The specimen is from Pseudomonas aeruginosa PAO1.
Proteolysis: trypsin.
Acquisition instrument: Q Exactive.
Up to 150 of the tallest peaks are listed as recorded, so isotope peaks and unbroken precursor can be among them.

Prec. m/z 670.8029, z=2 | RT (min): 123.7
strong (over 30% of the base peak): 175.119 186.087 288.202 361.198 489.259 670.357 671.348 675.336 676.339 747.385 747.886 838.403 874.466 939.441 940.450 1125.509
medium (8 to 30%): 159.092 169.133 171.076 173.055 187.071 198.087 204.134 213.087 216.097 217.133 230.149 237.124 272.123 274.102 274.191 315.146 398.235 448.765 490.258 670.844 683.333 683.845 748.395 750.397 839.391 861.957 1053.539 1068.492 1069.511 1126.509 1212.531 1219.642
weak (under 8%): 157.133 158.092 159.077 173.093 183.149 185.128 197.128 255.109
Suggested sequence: GASGETYWQWR
Reliability: 99%
PTMs: none | Molecular formula: C61H81N17O18 | Explained intensity: 49% | Bonds covered: 9 of 10 | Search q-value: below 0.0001 | Organism: Pseudomonas aeruginosa | Precursor neutral mass: 1339.591 Da
Annotated peaks: y1 175.119; y2 361.198; y3 489.259; y4 675.336; y5 838.403; y6 939.441; y7 1068.492; y8 1125.509; y9 1212.531; b3 216.097; y1-NH3 158.092; b3-H2O 198.087; b4-H2O 255.109; internal AS 159.077; internal GE 187.071; internal SGE 274.102; internal WQ 315.146; immonium W 159.092; y3 iso1 490.258; y4 iso1 676.339; y6 iso1 940.450; y8 iso1 1126.509